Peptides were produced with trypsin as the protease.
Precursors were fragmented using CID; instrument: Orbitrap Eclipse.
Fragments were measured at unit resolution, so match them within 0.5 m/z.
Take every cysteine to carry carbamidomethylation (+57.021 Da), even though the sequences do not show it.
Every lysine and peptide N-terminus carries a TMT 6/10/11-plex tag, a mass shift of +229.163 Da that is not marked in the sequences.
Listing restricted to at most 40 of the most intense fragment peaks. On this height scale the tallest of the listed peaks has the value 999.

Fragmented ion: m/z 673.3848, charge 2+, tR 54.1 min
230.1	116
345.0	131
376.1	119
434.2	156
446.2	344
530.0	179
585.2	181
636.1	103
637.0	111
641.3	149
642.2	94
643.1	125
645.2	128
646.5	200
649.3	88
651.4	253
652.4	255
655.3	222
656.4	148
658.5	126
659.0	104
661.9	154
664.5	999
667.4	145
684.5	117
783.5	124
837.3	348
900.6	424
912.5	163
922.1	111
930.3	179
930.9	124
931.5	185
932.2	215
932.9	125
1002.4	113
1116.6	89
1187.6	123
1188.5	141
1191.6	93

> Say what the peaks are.
y4 at 434.2; y9 at 1002.4; b3 at 585.2; b4 at 684.5; b5 at 783.5; b6 at 912.5; y6-17 at 645.2; b4-17 at 667.4; precursor-18^2+ at 664.5

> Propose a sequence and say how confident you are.
NLQVVETSAR
Probability: 99%
Next best: none

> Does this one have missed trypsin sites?
No missed cleavages.

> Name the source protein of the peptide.
Rho GTPase-activating protein 35 (Arhgap35, Q91YM2), residues 222 to 231.

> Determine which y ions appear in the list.
y4 and y9.